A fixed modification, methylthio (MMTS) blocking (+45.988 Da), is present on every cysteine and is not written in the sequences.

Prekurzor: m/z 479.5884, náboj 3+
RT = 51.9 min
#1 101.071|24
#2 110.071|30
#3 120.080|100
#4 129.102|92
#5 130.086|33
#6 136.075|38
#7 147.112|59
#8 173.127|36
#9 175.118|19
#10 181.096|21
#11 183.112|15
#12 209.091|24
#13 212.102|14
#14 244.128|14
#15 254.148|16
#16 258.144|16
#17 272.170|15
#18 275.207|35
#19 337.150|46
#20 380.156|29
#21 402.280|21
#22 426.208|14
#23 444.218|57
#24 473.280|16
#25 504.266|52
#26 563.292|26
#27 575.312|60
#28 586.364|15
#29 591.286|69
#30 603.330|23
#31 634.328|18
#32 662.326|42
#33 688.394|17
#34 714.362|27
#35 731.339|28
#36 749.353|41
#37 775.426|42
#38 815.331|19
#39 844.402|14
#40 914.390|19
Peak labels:
147.112  y1
275.207  y2
575.312  y5
688.394  y6
775.426  y7
444.218  b4
591.286  b5
662.326  b6
749.353  b7
129.102  y1-H2O
130.086  y1-NH3
244.128  y4-NH3++
426.208  b4-H2O
731.339  b7-H2O
563.292  a5
634.328  a6
120.080  F immonium
Leading candidate: RGETFASLANDKK (near certain, 99%)
Mods: none
Calculated mass: 1435.7419 Da
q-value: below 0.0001
Protein match: m7GpppN-mRNA hydrolase (DCP2, P53550)
Protein positions: 707-719
Organism: Saccharomyces cerevisiae
Measured neutral mass: 1435.743 Da

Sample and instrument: The analysed material came from Saccharomyces cerevisiae. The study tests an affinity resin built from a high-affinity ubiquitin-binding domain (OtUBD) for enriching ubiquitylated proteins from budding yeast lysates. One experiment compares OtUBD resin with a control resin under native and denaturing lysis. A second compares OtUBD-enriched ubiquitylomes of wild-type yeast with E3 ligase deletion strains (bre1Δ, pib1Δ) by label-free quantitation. Conditions of this sample: material: whole cell lysate, affinity pulldown eluate; medium: YPD; time: mid-exponential phase. The peptides come from proteins digested with trypsin. Acquisition was done on Q Exactive.